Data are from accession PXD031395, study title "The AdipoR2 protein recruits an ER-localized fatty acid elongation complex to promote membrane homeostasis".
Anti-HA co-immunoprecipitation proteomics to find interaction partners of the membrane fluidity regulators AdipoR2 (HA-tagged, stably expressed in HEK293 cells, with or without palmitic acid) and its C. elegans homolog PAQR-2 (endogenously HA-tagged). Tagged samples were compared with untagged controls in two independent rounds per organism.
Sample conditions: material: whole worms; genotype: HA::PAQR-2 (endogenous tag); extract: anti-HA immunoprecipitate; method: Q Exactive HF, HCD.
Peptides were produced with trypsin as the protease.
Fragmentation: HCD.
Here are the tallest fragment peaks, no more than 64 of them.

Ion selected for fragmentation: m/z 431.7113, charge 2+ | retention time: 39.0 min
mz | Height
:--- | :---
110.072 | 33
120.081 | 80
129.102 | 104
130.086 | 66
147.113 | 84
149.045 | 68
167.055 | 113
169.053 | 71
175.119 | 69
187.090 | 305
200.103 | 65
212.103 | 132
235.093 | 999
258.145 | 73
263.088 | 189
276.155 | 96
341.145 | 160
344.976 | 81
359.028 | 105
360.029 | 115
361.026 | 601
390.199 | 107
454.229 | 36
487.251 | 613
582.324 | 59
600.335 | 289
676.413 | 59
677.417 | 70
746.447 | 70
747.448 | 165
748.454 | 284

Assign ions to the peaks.
147.113 -> y1, 276.155 -> y2, 390.199 -> y3, 487.251 -> y4, 600.335 -> y5, 263.088 -> b2, 129.102 -> y1-H2O, 130.086 -> y1-NH3, 258.145 -> y2-H2O, 582.324 -> y5-H2O, 235.093 -> a2, 212.103 -> internal PN, 341.145 -> internal PNE, 454.229 -> internal IPNE

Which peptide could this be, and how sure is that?
C[Methylthio]IIPNEK, 99%

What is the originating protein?
Myosin-1 (myo-1, P02567, Caenorhabditis elegans), residues 677 to 683; number of other genes with the same peptide: 4.

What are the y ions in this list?
y1, y2, y3, y4 and y5.

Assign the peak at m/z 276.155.
At m/z 276.155: y2, corresponding to the last 2 residues (EK), charge 1+.

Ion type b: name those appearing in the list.
b2.